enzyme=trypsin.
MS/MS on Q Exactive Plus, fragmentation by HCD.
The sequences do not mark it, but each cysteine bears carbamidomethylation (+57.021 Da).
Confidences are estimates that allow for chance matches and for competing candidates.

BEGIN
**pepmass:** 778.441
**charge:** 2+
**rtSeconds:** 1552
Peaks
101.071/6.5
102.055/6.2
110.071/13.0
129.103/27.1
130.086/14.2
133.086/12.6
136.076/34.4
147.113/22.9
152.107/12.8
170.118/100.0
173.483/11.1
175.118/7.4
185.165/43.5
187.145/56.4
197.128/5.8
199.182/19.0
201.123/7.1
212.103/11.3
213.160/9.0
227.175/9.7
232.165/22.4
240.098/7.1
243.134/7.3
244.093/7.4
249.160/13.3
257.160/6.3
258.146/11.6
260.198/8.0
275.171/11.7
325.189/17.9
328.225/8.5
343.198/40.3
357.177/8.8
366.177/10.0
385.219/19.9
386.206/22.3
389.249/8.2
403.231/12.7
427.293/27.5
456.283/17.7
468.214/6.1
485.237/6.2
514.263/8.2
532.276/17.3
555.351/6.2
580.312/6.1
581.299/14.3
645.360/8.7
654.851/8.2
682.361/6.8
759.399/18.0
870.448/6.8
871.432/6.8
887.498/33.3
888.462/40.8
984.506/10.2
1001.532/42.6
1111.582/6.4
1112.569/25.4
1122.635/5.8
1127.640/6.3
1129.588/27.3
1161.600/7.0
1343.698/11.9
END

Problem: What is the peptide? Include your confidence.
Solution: VLK(+86.04)QLENLEQQK
Confidence: 90%

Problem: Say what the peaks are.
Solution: Imm-Q = 101.071, Imm-E = 102.055, y1-H2O = 129.103, y1-NH3 = 130.086, y1 = 147.113, a2 = 185.165, b2 = 213.160, y2-H2O = 257.160, y2-NH3 = 258.146, y2 = 275.171, LEN internal = 357.177, y3-H2O = 385.219, y3-NH3 = 386.206, y3 = 403.231, b3 = 427.293, LK(+86.04)Q internal = 456.283, QLEN internal = 485.237, y4-H2O = 514.263, y4 = 532.276, b4 = 555.351, y5 = 645.360, y6 = 759.399, y8-NH3 = 984.506, y8 = 1001.532, y9-H2O = 1111.582, y9-NH3 = 1112.569, y9 = 1129.588

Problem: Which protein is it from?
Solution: V-type proton ATPase subunit H (Atp6v1h, Q8BVE3), residues 314 to 325.

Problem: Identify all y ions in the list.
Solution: y1, y2, y3, y4, y5, y6, y8 and y9.

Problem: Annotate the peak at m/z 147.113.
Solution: m/z 147.113 is y1: the last residue (K), charge 1+.